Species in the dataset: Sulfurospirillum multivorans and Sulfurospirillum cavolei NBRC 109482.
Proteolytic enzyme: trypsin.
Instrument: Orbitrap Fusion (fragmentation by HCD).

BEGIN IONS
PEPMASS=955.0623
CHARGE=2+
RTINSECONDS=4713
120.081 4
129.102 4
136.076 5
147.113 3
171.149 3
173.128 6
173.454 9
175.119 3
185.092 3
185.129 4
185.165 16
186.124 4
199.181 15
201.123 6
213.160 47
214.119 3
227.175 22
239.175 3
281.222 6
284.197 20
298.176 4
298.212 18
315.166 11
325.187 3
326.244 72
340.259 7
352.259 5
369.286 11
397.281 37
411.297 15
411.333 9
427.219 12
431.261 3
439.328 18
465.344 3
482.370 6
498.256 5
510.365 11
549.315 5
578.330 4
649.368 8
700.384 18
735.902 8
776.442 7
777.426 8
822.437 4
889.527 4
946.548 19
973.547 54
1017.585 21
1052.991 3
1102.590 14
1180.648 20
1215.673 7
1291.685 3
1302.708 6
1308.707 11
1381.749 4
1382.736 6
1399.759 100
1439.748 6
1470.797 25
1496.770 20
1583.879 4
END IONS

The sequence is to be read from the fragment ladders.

Precursor (2+) at m/z 955.0623: neutral mass 1908.110 Da.

y ions, from the C-terminus, starting at water plus a proton (19.018):
y1 147.113: +128.095 = K
y(n) 431.261: +284.148 = a gap that may be Q + R (this step gives no order)
y(n) 578.330: +147.069 = F
y(n) 649.368: +71.038 = A
y(n) 777.426: +128.058 = Q
y(n) 973.547: +196.121 = a gap that may be P + V (this step gives no order)
y(n) 1102.590: +129.043 = E
y(n) 1215.673: +113.083 = L/I
y(n) 1302.708: +87.035 = S
y(n) 1399.759: +97.051 = P
y(n) 1470.797: +71.038 = A
y(n) 1583.879: +113.082 = L/I
Gap between the last y ion and the whole peptide (MH+): 325.24 = a stretch of undetermined residues

b ions: N-terminus first, starting mass one proton (1.007):
b2 213.160: +212.153 = a gap that may be L/I + V (this step gives no order)
b3 326.244: +113.084 = L/I
b4 439.328: +113.084 = L/I
b5 510.365: +71.037 = A

What the steps support is [212.153]LLAPSLE[196.121]QAF[284.148]K; they leave the rest open. Read L as L or I.

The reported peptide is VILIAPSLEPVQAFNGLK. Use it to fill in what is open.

212.153: VI, 212.152 by calculation
196.121: PV, 196.121 by calculation
284.148: NGL, 284.148 by calculation
Peptide mass: 1908.108 Da (calculated).

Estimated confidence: very high, 99%
Fragment assignments: 1399.759 = y13, 326.244 = b3, 973.547 = y9, 213.160 = b2, 1470.797 = y14, 227.175 = internal IL, 946.548 = p-NH3^2+, 298.212 = internal LIA, 439.328 = b4, 700.384 = y13^2+, 185.165 = a2, 199.181 = internal IL-CO, 411.297 = internal ILIA, 1102.590 = y10, 427.219 = internal PSLE, 510.365 = b5, 411.333 = a4, 777.426 = y7, 649.368 = y6, 735.902 = y14^2+, 340.259 = internal ILI, 1215.673 = y11, 201.123 = internal SL, 1302.708 = y12, 482.370 = a5, 173.128 = internal SL-CO, 1382.736 = y13-NH3, 1381.749 = y13-H2O, 129.102 = y1-H2O, 185.129 = internal IA, 120.081 = imm F, 578.330 = y5, 298.176 = internal PSL, 1583.879 = y15, 147.113 = y1, 185.092 = internal PS, 431.261 = y4, 325.187 = internal PVQ